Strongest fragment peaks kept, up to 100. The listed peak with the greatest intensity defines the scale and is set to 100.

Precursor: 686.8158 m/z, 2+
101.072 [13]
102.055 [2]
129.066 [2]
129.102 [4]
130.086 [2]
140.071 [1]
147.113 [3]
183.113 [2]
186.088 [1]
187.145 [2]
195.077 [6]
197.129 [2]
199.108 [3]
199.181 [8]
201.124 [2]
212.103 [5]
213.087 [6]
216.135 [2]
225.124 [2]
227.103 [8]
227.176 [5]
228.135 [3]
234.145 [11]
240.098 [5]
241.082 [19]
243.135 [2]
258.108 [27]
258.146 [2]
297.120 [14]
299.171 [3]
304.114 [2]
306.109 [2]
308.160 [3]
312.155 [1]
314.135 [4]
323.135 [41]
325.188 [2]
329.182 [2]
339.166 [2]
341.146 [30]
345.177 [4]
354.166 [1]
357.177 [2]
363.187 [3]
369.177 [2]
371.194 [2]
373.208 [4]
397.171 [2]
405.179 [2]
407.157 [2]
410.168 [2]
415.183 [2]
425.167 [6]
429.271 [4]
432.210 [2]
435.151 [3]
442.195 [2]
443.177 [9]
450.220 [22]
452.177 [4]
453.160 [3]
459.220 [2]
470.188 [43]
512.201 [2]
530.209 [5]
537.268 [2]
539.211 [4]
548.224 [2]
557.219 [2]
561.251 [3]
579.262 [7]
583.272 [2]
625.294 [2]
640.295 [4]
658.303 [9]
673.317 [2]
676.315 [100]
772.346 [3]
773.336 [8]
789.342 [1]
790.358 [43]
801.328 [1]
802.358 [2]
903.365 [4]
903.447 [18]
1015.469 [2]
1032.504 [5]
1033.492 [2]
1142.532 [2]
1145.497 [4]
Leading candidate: [-17.0265]-QTQELNPESESK
ID confidence: almost certain, 99%
Lower-ranked matches: nothing close
Molecular formula: C56H89N15O25; Calculated monoisotopic mass: 1371.6154 Da; Precursor error: +1.2 ppm; Bonds covered: 10 of 11; Protein match: Uncharacterized protein (TPHV1_510029, A0A0B7GZA2); Order not fixed by the main ion series: Q1-T2
Interpreted peaks:
ion	m/z
Imm-Q	101.07
Imm-E	102.06
y1-H2O	129.10
y1-NH3	130.09
y1	147.11
b2-H2O	195.08
int PE-CO	199.11
int NP	212.10
b2	213.09
y2-H2O	216.14
int EL-H2O	225.12
int PE	227.10
int LN	228.14
y2	234.15
int QE-H2O	240.10
int EL	243.14
int QE	258.11
int SES	304.11
int PES	314.14
b3-H2O	323.14
int LNP	325.19
int ELN-H2O	339.17
b3	341.15
y3-H2O	345.18
int ELN	357.18
y3	363.19
int QEL	371.19
y4-H2O	432.21
a4	442.20
int PESE	443.18
y4	450.22
b4-H2O	452.18
b4-NH3	453.16
b4	470.19
int PESES	530.21
y5-H2O	561.25
y5	579.26
b5	583.27
y6-H2O	658.30
y6	676.32
y7-H2O	772.35
y7-NH3	773.34
y7	790.36
y8	903.45
y10-H2O	1142.53
Apparently also in the isolation window: LIIEDDEGNPEK/2 at m/z 686.34, with b2 227.18, y3 373.21, y6 673.32, y8 903.37, y10 1145.50

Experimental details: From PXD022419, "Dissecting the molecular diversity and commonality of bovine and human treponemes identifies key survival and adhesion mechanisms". Sample conditions: organism: Treponema phagedenis; material: cell pellet. The sample was digested using trypsin. Run on Q Exactive.